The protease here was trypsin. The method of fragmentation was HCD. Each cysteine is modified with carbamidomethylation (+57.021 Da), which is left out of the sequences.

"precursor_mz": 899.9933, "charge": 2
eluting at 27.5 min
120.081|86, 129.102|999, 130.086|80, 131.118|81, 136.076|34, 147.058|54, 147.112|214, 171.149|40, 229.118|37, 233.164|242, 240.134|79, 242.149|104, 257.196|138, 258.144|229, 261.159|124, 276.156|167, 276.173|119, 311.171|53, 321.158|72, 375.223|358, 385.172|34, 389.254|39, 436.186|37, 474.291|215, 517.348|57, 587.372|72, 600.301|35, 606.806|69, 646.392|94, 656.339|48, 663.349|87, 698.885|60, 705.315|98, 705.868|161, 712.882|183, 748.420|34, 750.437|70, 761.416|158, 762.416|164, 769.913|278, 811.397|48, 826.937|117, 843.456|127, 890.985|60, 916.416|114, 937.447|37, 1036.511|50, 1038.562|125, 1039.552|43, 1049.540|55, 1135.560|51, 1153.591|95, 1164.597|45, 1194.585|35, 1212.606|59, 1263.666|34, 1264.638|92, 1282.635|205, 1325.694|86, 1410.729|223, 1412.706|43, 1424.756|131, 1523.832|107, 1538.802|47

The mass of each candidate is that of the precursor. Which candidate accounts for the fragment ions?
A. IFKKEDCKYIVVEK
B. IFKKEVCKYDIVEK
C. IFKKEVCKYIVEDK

(A)
Totals of matched b and y ions: 28 for A, 20 for B and 13 for C.

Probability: 0.99
Ions assigned: imm. F (120.081), y1-H2O (129.102), y1-NH3 (130.086), imm. Y (136.076), y1 (147.112), internal-VE (229.118), a2 (233.164), internal-KK (257.196), y2-H2O (258.144), b2 (261.159), y2 (276.156), y3 (375.223), b3 (389.254), y4 (474.291), b4 (517.348), y5 (587.372), b9^2 (606.806), b5 (646.392), b10^2 (663.349), y11^2 (705.868), b11^2 (712.882), y6 (750.437), b6 (761.416), b12^2 (762.416), y12^2 (769.913), b13^2 (826.937), y13^2 (843.456), prec-H2O^2 (890.985), y8 (1038.562), b8 (1049.540), y9 (1153.591), b9-H2O (1194.585), b9 (1212.606), y10 (1282.635), b10 (1325.694), y11 (1410.729), b11 (1424.756), b12 (1523.832)